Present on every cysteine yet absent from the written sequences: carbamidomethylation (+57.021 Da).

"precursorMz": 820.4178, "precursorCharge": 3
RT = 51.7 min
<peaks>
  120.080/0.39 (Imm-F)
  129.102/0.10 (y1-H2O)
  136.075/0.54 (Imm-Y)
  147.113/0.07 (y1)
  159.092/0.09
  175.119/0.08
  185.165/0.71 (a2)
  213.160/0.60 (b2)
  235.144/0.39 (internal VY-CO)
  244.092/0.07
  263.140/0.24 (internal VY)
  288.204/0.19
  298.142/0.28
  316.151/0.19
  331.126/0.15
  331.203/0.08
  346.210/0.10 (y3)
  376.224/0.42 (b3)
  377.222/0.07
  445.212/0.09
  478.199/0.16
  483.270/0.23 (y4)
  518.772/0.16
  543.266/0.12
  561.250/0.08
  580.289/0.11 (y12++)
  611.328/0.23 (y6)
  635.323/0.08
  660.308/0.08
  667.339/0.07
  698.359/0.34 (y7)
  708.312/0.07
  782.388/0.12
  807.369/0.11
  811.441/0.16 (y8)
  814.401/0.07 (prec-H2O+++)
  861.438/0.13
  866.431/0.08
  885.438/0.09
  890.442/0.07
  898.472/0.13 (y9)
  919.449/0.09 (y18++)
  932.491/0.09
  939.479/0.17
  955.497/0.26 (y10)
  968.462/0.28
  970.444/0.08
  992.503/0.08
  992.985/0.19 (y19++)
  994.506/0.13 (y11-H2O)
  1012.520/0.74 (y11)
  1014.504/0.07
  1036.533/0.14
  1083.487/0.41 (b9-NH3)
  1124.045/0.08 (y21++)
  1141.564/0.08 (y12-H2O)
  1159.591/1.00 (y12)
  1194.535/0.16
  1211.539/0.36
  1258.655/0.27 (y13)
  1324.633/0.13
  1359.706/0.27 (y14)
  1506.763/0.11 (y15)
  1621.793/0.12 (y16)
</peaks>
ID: LVYVFSQ[Deamidated]DFTVFGGSLSGAHAQK, 0.55; or LVYVFSQDFTVFGGSLSGAHAQK selected as M+1, 0.30
Source protein: Propionyl-CoA carboxylase beta chain, mitochondrial (Pccb, Q99MN9); Residues: 120-142

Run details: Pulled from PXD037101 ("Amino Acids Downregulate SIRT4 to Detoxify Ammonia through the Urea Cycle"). The material is from Mus musculus. The study asks how amino acids regulate ammonia removal and shows that SIRT4 removes lysine carbamylation from ornithine transcarbamylase (OTC K307) to inactivate it. These two runs are carbamyl-lysine-enriched peptide analyses of mouse liver, used to screen for carbamylated proteins. Experimental condition: material: liver; extract: carbamyl-lysine peptide immunoenrichment. Digest: trypsin. MS/MS on Orbitrap Fusion Lumos, fragmentation by HCD.